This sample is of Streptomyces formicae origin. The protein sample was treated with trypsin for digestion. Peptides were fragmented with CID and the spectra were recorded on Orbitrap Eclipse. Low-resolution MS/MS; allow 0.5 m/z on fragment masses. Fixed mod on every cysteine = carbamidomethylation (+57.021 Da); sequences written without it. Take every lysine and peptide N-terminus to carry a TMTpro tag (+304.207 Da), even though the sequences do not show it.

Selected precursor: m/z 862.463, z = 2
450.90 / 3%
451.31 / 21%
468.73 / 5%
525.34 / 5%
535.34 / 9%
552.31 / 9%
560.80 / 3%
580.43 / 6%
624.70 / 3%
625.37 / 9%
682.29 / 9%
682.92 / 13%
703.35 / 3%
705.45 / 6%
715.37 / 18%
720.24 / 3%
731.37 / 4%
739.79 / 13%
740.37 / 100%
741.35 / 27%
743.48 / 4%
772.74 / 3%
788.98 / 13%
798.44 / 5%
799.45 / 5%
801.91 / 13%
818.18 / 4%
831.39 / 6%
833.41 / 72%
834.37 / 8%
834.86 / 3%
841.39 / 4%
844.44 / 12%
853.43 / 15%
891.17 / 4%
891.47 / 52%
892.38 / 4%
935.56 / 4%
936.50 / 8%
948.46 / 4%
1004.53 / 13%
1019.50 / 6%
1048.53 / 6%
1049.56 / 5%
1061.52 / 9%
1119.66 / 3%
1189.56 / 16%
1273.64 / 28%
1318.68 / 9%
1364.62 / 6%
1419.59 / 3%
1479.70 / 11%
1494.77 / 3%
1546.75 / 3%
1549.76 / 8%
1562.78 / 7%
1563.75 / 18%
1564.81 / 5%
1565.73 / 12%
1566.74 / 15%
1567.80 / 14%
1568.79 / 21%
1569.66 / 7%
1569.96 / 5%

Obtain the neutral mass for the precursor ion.
1722.911 Da, from (m/z − 1.00728) × 2.

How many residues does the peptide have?
The peptide has 13 residues.

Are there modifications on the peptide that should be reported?
None.

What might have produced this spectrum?
TEGLADLGPDYLR 0.99

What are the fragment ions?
{"451.31": "y3", "720.24": "y6", "833.41": "y7", "948.46": "y8", "1019.50": "y9", "1189.56": "y11", "1318.68": "y12", "535.34": "b2", "705.45": "b4", "891.47": "b6", "1004.53": "b7", "1061.52": "b8", "1273.64": "b10", "1549.76": "b12", "703.35": "y6-NH3", "853.43": "prec-H2O++", "834.37": "y7 13C", "892.38": "b6 13C"}

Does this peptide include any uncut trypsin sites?
None.

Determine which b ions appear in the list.
b2, b4, b6, b7, b8, b10 and b12.

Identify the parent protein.
3-oxoacyl-[acyl-carrier protein] reductase (KY5_7689, A0A291QMF9), residues 194 to 206.

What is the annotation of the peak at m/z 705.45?
The signal at m/z 705.45 corresponds to b4, namely the first 4 residues (TEGL), charge 1+.